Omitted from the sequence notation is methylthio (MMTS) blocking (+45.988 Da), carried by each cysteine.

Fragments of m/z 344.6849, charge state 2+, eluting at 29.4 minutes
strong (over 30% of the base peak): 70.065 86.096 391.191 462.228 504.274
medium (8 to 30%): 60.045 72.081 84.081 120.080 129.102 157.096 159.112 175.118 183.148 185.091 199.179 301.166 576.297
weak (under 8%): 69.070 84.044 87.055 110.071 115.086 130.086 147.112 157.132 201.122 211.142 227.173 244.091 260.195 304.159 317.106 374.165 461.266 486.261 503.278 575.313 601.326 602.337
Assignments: 504.274 y5 | 157.096 a2 | 84.081 immonium K-NH3 | 129.102 y1-H2O | 72.081 immonium V | 185.091 b2 | 60.045 immonium S | 147.112 y1 | 575.313 y6 | 87.055 immonium N | 130.086 y1-NH3 | 486.261 y5-H2O
Possible peptides:
* (+42.01)-AANSVGK (confidence 90%)
Modified residues: acetylation on the N-terminus; Monoisotopic mass: 687.3552 Da; Precursor error: +0.1 ppm; Share of listed intensity explained: 27%; Precursor neutral mass: 687.355 Da

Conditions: The material is from Saccharomyces cerevisiae. The sample: material: whole cell lysate, affinity pulldown eluate; medium: YPD; time: mid-exponential phase. Digestion protease: trypsin. The measurements were made on Q Exactive.